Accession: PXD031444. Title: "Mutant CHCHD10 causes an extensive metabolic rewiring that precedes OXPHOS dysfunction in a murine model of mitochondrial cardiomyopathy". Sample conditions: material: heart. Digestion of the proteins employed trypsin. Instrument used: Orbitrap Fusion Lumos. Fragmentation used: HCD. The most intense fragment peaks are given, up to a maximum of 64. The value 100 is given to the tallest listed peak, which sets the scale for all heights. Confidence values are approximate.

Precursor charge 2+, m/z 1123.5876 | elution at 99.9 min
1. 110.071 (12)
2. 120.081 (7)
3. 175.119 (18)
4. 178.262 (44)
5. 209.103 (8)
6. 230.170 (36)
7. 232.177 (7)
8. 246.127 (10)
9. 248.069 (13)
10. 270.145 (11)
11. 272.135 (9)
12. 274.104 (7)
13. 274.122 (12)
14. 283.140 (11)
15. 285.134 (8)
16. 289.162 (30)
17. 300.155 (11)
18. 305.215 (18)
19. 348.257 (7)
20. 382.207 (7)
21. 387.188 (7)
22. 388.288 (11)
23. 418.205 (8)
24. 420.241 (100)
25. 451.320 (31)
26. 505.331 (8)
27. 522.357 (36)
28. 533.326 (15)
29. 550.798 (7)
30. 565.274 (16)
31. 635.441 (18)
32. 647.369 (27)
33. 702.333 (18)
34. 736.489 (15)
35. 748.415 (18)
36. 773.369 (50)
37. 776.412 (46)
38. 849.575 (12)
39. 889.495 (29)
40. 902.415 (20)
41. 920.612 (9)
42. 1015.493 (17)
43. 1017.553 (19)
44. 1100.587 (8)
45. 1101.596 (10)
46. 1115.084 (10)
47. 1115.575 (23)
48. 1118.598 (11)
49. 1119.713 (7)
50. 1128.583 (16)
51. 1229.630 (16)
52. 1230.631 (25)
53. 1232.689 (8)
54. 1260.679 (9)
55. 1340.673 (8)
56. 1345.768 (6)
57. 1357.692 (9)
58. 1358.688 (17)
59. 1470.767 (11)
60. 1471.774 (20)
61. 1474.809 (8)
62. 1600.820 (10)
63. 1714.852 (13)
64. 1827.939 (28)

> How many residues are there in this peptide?
16 residues long.

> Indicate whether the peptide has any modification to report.
Yes. To report: a TMTpro tag on the N-terminus.

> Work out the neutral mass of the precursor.
2245.161 Da; that is (m/z − 1.00728) times 2.

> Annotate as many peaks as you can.
ion	m/z
imm(H)	110.071
imm(F)	120.081
y1	175.119
AH internal	209.103
y2-NH3	272.135
HF internal	285.134
y2	289.162
tag ion	305.215
y3	418.205
b1	420.241
a2	505.331
b2	533.326
y4	565.274
b3	647.369
y5	702.333
a4	748.415
y6	773.369
b4	776.412
b5	889.495
y7	902.415
y8	1015.493
b6	1017.553
b7-H2O	1100.587
b7-H2O isotope	1101.596
precursor-NH3++	1115.084
b7	1118.598
y9	1128.583
y10	1229.630
y11-NH3	1340.673
y11	1357.692
y12	1470.767

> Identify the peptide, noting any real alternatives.
[TMTpro]-DLNELQTLIEAHFENR
Assignment confidence: 0.99

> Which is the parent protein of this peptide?
Troponin T, cardiac muscle (Tnnt2, P50752), residues 111 to 126.

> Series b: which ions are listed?
b1, b2, b3, b4, b5, b6 and b7.